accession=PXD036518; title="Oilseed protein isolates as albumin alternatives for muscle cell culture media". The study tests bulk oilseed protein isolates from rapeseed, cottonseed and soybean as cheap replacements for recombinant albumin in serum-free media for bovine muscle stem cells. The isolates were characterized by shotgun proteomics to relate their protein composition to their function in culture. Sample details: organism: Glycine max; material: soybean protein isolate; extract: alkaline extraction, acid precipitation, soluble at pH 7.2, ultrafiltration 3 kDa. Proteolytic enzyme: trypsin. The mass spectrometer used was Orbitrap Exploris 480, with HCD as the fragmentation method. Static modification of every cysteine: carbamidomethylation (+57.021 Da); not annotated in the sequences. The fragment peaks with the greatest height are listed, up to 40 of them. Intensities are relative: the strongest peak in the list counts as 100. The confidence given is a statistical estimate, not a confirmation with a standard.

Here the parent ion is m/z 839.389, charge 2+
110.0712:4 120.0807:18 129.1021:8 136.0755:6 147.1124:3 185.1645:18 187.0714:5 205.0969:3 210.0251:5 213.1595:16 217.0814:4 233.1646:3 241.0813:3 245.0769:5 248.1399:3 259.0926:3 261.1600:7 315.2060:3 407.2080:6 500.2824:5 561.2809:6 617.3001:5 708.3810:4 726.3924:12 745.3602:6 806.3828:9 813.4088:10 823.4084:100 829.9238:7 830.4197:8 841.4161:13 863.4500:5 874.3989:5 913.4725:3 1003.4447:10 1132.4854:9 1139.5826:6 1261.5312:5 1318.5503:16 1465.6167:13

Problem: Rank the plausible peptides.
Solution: VLFGEEEEQRQQEG 0.99

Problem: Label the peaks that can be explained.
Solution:
120.0807 imm F
185.1645 a2
187.0714 y2-18
213.1595 b2
617.3001 y5
745.3602 y6
874.3989 y7
1003.4447 y8
1132.4854 y9
1261.5312 y10
1318.5503 y11
1465.6167 y12

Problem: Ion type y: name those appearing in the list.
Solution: y5, y6, y7, y8, y9, y10, y11 and y12.

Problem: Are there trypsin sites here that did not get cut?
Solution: Cleavage was missed after R10, for a total of 1.

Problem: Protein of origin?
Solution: Beta-conglycinin beta subunit 1 (CG-4, P25974, Glycine max), residues 195 to 208; number of other genes with the same peptide: 5.

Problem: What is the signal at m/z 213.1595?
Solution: m/z 213.1595 is labelled b2, which refers to the first 2 residues (VL), charge 1+.